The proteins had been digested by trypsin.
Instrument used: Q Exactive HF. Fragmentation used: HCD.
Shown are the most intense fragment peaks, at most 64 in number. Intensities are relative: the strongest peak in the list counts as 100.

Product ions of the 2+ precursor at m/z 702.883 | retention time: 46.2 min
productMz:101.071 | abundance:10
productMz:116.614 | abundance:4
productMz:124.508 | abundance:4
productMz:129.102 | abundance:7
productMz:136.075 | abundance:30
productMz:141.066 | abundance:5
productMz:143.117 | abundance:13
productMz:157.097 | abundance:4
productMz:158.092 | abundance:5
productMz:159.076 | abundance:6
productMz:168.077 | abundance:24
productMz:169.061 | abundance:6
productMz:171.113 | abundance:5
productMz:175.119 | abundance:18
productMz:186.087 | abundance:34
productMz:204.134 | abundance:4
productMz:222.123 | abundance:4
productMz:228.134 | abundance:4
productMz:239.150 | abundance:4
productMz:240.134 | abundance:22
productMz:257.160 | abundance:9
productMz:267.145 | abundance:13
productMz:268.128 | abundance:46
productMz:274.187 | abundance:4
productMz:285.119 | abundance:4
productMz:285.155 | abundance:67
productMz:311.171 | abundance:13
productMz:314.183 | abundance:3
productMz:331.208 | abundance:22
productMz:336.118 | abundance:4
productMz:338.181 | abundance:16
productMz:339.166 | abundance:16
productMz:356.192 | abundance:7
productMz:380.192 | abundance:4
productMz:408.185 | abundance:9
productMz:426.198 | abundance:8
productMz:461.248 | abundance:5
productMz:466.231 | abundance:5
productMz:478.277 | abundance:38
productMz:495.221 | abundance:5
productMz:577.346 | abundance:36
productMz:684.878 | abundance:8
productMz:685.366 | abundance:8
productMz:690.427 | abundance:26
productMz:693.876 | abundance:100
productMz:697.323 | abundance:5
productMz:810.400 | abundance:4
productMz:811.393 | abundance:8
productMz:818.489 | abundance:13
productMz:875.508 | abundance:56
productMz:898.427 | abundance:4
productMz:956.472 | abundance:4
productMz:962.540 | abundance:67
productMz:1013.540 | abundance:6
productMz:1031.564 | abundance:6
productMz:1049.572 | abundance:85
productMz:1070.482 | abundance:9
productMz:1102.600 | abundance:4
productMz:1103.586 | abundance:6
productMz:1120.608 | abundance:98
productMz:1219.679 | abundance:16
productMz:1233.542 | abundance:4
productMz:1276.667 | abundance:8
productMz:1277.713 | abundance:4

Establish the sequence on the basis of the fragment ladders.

Precursor m/z 702.883, charge 2+, neutral mass 1403.751 Da.

y series, read from the C-terminus, beginning at water plus a proton (19.018):
y1 175.119: +156.101 = R
y2 274.187: +99.068 = V
y3 331.208: +57.021 = G
y4 478.277: +147.069 = F
y5 577.346: +99.069 = V
y6 690.427: +113.081 = L/I
y7 818.489: +128.062 = Q
y8 875.508: +57.019 = G
y9 962.540: +87.032 = S
y10 1049.572: +87.032 = S
y11 1120.608: +71.036 = A
y12 1219.679: +99.071 = V
What is left from the last y ion to MH+: 185.08 = a gap, perhaps A + N, or G + Q

For the b series, read from the N-terminus and start from a proton (1.007):
b2 186.087: +185.080 = a gap, perhaps A + N, or G + Q
b3 285.155: +99.068 = V
b4 356.192: +71.037 = A

These steps get as far as [185.080 Da]VASSGQLVFGVR, leaving the gaps open. L is written for L/I.

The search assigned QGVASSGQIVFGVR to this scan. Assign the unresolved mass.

QG weighs 185.080, for the gap of 185.080.
The whole peptide comes to 1403.752 Da, against 1403.751 measured.

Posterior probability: 0.99
Peaks accounted for: 101.071 a1+, 129.102 GV-CO internal, 141.066 AS-H2O internal, 143.117 VA-CO internal, 157.097 GV internal, 158.092 a2+, 159.076 AS internal, 168.077 b2-H2O+, 169.061 b2-NH3+, 171.113 VA internal, 175.119 y1+, 186.087 b2+, 228.134 GVA internal, 257.160 a3+, 267.145 b3-H2O+, 268.128 b3-NH3+, 274.187 y2+, 285.155 b3+, 314.183 y3-NH3+, 331.208 y3+, 338.181 b4-H2O+, 339.166 b4-NH3+, 356.192 b4+, 426.198 b5-NH3+, 461.248 y4-NH3+, 478.277 y4+, 577.346 y5+, 690.427 y6+, 693.876 p-H2O++, 697.323 b8-H2O+, 811.393 b9-NH3+, 818.489 y7+, 875.508 y8+, 962.540 y9+, 1031.564 y10-H2O+, 1049.572 y10+, 1102.600 y11-H2O+, 1103.586 y11-NH3+, 1120.608 y11+, 1219.679 y12+